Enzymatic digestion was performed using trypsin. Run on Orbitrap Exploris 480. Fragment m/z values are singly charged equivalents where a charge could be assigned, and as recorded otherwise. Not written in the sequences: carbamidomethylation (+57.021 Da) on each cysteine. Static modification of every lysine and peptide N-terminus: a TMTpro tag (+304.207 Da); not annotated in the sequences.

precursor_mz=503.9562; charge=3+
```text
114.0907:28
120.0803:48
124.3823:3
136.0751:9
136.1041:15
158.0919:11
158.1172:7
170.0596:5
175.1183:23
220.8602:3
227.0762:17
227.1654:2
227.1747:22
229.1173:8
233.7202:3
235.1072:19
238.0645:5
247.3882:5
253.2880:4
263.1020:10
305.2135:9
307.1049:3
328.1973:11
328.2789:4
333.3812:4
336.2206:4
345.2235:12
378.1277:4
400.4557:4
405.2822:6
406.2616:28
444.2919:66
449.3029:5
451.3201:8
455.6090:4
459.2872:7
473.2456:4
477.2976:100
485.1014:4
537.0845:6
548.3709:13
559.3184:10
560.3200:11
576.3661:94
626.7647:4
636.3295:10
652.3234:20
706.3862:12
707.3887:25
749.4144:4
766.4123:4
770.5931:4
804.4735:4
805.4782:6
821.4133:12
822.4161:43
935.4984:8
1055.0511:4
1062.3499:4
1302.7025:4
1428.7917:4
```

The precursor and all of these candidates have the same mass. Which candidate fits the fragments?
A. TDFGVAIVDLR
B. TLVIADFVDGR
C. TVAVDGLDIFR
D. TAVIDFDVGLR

The answer is D.

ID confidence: 99%
Matched peaks: 120.0803 imm. F, 158.0919 y1-17, 175.1183 y1, 229.1173 internal-ID, 235.1072 internal-DF-28, 263.1020 internal-DF, 305.2135 intact tag, 328.1973 y3-17, 345.2235 y3, 378.1277 internal-DFD, 406.2616 b1, 444.2919 y4, 449.3029 a2, 459.2872 b2-18, 477.2976 b2, 548.3709 a3, 559.3184 y5, 576.3661 b3, 706.3862 y6, 804.4735 b5, 821.4133 y7